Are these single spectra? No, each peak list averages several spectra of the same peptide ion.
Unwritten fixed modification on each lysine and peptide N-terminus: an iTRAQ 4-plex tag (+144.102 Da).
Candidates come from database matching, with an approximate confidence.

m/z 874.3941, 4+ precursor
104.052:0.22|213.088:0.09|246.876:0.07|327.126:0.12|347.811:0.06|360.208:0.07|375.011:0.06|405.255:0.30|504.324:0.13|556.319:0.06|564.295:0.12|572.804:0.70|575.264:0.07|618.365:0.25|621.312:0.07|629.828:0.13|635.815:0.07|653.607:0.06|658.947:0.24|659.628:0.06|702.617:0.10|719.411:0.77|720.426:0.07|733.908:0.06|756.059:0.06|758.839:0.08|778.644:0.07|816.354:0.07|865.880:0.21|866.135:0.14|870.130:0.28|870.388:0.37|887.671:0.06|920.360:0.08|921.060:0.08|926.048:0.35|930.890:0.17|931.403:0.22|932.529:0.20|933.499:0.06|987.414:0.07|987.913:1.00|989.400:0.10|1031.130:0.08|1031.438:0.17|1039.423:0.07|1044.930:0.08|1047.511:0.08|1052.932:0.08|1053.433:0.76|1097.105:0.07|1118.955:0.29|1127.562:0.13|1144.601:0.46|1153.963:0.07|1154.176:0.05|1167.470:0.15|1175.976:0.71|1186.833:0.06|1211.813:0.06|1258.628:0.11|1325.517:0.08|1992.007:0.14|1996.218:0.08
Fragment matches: y2 = 405.255, y3 = 504.324, y4 = 618.365, y5 = 719.411, y5^2 = 360.208, y7 = 932.529, y9 = 1144.601, y9^2 = 572.804, y10 = 1258.628, y10^2 = 629.828, b8^2 = 635.815, b10^2 = 758.839, b11^2 = 816.354, b13^2 = 930.890, b14^2 = 987.913, b15^2 = 1053.433, b16^2 = 1118.955, b17^2 = 1175.976, y9-NH3 = 1127.562, y9-NH3^2 = 564.295, y10-NH3^2 = 621.312, b15-NH3^2 = 1044.930, b17-NH3^2 = 1167.470, precursor-NH3^4 = 870.130, int(PD) = 213.088, int(NPD) = 327.126, immonium M = 104.052, y5 isotope = 720.426, precursor-NH3^4 isotope = 870.388, b13^2 isotope = 931.403
First choice: DISDEKYMMDDDNNMMNPDNVTNVNK, firm
Mods: only the fixed ones; Calculated mass: 3493.5471 Da; Explained intensity: 72%; Order not shown by the fragments: D1-M8, M9-D10, D12-N13, P18-D19, N20-V21, N25-K26

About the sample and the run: The sample was obtained from Plasmodium falciparum. Fragmentation type: HCD.